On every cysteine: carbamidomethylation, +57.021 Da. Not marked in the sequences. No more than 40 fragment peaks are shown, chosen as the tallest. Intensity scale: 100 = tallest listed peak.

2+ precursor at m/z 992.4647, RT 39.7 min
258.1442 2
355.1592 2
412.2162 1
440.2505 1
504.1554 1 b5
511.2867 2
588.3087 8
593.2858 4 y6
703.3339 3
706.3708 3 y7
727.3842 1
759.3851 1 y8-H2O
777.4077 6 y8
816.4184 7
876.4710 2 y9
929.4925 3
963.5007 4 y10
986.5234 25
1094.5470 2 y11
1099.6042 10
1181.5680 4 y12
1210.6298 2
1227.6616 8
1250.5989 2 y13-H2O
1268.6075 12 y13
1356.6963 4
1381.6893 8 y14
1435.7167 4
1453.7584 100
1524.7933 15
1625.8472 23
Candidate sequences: {"SEGN[+0.9840]DVLSSMSVALGTSNSK": "very likely, 90%"}
Elemental formula: C79H134N22O35S
Mass error: +2.3 ppm
Explained intensity: 18%
Cleavages seen: 10 of 19
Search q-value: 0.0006
From protein: phosphoglycerate dehydrogenase (A6XGS4)
Location: 59-78
Neutral mass: 1982.915 Da

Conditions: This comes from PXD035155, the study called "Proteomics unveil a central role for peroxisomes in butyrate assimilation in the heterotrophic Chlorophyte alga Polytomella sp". The analysed material came from Polytomella sp. SAG 198.80. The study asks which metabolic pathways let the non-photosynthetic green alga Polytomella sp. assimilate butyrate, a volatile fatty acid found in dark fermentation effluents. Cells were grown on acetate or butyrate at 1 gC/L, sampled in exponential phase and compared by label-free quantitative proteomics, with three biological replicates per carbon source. The protease here was trypsin. Measured on Q Exactive HF.